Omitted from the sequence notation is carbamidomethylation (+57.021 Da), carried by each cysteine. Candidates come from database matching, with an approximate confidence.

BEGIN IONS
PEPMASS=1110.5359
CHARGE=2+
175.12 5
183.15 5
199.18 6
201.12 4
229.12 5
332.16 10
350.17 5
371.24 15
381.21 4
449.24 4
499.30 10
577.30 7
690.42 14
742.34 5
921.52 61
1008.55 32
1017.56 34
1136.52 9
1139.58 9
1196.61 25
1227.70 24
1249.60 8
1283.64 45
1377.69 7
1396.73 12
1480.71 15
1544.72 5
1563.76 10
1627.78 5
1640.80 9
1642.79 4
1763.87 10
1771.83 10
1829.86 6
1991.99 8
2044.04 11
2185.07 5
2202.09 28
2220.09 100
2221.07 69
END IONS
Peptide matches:
  YSVVMDEISGMSPPEVQPVR - confident, 99%
Elemental formula: C96H154N24O32S2
Mass error: -1.3 ppm
Share of listed intensity explained: 38%
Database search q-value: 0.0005
Source protein: Coatomer subunit epsilon (NEMVEDRAFT_v1g227384, A7SPR7)
Taxon: Nematostella vectensis
Ions assigned: 175.12 (y1 +R), 371.24 (y3 +PV), 499.30 (y4 +Q), 921.52 (y8), 1008.55 (y9 +S), 1139.58 (y10 +M), 1196.61 (y11 +G), 1283.64 (y12 +S), 1396.73 (y13 +I), 1640.80 (y15 +DE), 1771.83 (y16 +M), 350.17 (b3 +YSV), 449.24 (b4 +V), 332.16 (b3-18)

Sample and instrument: Organism of origin: Nematostella vectensis. The protease here was trypsin. The data come from Q Exactive. Fragments with a clear isotope pattern were recalculated as singly charged ions.